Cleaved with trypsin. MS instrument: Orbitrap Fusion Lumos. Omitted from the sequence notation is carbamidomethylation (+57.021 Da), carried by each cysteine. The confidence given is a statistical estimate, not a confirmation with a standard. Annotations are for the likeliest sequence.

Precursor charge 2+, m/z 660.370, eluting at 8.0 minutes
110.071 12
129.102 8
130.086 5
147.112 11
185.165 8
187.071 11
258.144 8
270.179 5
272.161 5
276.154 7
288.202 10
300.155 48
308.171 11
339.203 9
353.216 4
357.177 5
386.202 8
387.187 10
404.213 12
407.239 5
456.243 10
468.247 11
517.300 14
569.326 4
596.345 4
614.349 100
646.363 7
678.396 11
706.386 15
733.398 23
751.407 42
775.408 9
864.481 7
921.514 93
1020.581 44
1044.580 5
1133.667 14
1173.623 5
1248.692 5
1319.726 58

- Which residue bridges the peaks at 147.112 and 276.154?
  The interval measures 129.042 and matches glutamate (E), residue mass 129.043.

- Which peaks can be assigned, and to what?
  y1 +K	147.112
y2 +E	276.154
y3 +Q	404.213
y4 +I	517.300
b9	1044.580
b10 +E	1173.623
y1-H2O	129.102
y1-NH3	130.086
y2-H2O	258.144
y3-H2O	386.202
y3-NH3	387.187
p	1319.726

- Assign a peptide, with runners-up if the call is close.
    RLSEFGLIQEK - 85%
  other - 15%

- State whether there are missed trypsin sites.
  n = 1; after R1.

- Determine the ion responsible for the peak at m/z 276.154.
  The peak at m/z 276.154 is the ion y2, which here means the last 2 residues (EK), charge 1+.

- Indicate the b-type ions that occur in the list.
  b9 and b10.